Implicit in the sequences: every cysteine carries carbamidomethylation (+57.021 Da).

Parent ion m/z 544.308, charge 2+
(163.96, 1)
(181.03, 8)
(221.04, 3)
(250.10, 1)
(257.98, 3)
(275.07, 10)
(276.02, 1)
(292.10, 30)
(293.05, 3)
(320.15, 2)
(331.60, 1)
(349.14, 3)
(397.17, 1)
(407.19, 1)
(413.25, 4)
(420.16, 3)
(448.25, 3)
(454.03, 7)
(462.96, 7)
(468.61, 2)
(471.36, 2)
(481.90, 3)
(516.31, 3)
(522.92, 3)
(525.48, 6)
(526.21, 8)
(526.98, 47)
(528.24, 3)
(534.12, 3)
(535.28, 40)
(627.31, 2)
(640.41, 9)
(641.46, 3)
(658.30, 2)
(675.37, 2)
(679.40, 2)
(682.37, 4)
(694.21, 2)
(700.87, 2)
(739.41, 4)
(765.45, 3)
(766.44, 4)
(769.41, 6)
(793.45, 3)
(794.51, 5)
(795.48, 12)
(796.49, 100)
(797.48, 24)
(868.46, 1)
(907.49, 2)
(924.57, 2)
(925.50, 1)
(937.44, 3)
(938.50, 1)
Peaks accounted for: 413.25 y3 +YVK[Label:2H(4)] | 640.41 y5 +NL | 739.41 y6 +V | 796.49 y7 +G | 462.96 y8++ +Q | 292.10 b2 +YQ | 349.14 b3 +G | 448.25 b4 +V | 675.37 b6 +NL | 937.44 b8 +YV | 275.07 b2-NH3 | 658.30 b6-NH3 | 535.28 precursor-H2O++ | 641.46 y5 M+1 | 797.48 y7 M+1 | 938.50 b8 M+1
First choice: YQGVNLYVK[Label:2H(4)]
Certainty: 99%
Mods: a SILAC label on K9; Elemental formula: C51H74[2H]4N12O14; Explained intensity: 60%; Bonds covered: 6 of 8; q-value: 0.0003; Observed mass: 1086.601 Da

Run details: The sample was prepared from Homo sapiens. SILAC (light/medium/heavy) GFP-Trap IP, SDS-PAGE, ten gel slices, in-gel trypsin digestion, nanoLC on LTQ Orbitrap Elite, CID in ion trap. The sample: strain: Flp-In T-REx 293; material: cells; time: 3 h induction. The peptides result from digestion with trypsin. Instrument = LTQ Orbitrap Elite. Fragments were measured at unit resolution, so match them within 0.5 m/z.